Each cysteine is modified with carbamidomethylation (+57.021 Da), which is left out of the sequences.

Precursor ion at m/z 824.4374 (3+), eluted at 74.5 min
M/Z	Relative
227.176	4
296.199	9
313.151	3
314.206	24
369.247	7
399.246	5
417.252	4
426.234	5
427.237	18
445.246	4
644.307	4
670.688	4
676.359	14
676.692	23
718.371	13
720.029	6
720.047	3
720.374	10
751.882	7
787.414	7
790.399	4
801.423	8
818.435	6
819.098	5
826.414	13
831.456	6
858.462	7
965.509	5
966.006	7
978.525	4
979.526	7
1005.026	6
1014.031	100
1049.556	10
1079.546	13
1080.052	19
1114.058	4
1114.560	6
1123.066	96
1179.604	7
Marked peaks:
  718.371 y6
  831.456 y7 +L
  978.525 y8 +F
  1049.556 y9 +A
  751.882 y13^2
  801.423 y14^2 +V
  965.509 y17^2 +NTI
  1014.031 y18^2 +P
  1079.546 y19^2 +M
  1123.066 y20^2 +S
  1179.604 y21^2 +I
  227.176 b2 +LI
  314.206 b3 +S
  445.246 b4 +M
  1005.026 y18-18^2
  1114.058 y20-18^2
  1114.560 y20-17^2
  296.199 b3-18
  427.237 b4-18
  417.252 a4
  818.435 p-18^3
  313.151 int. PNT
  426.234 int. PNTI
  966.006 y17^2 isotope
  1080.052 y19^2 isotope
What it could be:
#1 LISMPNTIVTSHQAFLT(fo)EEALK (prob. 85%)
Calculated monoisotopic mass: 2470.2778 Da; Mass error: +5.1 ppm; Explained intensity: 77%; Bonds covered: 11 of 21

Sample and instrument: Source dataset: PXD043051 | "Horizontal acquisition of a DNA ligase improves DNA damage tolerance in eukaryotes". The specimen is from Adineta vaga. Recorded for this sample: material: whole animal soluble protein extract. Peptides were produced with trypsin as the protease. Data acquired on timsTOF Pro.